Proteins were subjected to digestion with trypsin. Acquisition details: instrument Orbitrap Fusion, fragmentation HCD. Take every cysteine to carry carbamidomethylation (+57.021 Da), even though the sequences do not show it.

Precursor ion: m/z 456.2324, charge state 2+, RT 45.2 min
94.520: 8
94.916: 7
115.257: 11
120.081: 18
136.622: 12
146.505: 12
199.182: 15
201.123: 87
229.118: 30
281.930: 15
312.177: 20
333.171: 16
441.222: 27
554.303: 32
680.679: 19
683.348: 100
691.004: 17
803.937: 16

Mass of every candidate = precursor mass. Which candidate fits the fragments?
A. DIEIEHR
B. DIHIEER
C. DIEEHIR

Option: A; peptide: DIEIEHR. How many b and y ions match? 5 for A, 2 for B and 3 for C.

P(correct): 0.99
Labelled peaks: a2 201.123, b2 229.118, y2 312.177, y5-H2O²⁺ 333.171, y3 441.222, y4 554.303, y5 683.348